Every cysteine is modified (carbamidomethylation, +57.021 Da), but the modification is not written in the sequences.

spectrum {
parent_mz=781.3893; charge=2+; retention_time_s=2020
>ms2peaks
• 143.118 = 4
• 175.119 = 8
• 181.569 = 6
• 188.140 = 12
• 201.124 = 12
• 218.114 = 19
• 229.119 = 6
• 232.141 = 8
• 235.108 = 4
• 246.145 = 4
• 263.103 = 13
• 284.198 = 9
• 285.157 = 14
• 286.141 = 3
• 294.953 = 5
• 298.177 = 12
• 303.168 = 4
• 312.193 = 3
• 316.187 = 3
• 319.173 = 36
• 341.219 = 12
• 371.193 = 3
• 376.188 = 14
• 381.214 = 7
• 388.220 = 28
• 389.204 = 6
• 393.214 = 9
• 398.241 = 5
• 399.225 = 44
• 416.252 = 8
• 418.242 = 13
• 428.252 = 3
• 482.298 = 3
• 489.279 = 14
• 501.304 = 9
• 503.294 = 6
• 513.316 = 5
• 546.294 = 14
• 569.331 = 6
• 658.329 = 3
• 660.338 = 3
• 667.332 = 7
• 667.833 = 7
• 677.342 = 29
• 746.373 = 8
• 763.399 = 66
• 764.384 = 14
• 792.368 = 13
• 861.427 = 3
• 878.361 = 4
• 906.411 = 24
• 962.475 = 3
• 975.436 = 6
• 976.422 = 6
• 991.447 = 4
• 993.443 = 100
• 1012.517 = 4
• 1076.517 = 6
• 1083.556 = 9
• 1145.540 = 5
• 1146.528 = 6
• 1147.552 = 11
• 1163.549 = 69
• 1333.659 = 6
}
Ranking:
#1 DLK[Acetyl]K[Acetyl]SNDGMAVSGR (good, 90%)
Modifications: acetylation on K3 and acetylation on K4
Elemental formula: C63H108N20O24S
Theoretical neutral mass: 1560.7566 Da
Precursor mass error: +4.8 ppm
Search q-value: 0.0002
Protein match: E3 ubiquitin-protein ligase RSP5 (RSP5, P39940)
Location: 117-130
Labelled peaks: imm. K(ac) at 143.118, y1 at 175.119, a2 at 201.124, b2 at 229.119, y2 at 232.141, internal LK[Acetyl] at 284.198, y3 at 319.173, internal K[Acetyl]K[Acetyl] at 341.219, b3-18 at 381.214, b3 at 399.225, y4 at 418.242, internal K[Acetyl]K[Acetyl]S at 428.252, y5 at 489.279, b4 at 569.331, y12-18^2+ at 658.329, y12^2+ at 667.332, y12^2+ isotope at 667.833, y7 at 677.342, y8 at 792.368, y9 at 906.411, y10-18 at 975.436, y10-17 at 976.422, y10 at 993.443, y11-18 at 1145.540, y11-17 at 1146.528, y11 at 1163.549, y12 at 1333.659

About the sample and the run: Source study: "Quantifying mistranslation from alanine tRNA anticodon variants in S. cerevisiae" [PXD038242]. The origin of the sample is Saccharomyces cerevisiae. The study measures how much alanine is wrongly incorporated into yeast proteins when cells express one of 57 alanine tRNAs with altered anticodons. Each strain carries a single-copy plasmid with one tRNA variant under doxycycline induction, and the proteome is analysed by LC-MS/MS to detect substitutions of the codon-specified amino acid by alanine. Conditions of this sample: material: cells; medium: medium lacking leucine and uracil. Digestion: trypsin. Instrument used: Orbitrap Eclipse. Fragmentation used: HCD.